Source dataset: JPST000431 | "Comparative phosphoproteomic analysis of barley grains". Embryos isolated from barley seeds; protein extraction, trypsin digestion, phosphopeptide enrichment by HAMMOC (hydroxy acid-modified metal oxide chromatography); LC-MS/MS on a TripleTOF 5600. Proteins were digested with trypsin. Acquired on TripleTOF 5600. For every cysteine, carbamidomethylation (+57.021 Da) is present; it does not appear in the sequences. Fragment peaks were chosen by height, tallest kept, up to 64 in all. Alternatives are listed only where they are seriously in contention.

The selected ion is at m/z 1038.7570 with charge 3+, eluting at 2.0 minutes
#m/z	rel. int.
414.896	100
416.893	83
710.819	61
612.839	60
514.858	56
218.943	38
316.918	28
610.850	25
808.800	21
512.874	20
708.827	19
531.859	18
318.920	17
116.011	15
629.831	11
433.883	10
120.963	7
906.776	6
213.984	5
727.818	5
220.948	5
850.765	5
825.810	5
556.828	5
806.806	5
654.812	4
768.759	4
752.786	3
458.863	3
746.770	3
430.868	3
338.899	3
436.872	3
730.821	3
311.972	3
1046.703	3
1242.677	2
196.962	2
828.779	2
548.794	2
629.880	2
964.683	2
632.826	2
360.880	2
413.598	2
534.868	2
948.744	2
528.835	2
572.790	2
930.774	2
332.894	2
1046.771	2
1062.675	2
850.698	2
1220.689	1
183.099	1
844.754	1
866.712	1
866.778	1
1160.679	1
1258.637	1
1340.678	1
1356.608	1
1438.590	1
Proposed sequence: none found
Observed mass: 3113.249 Da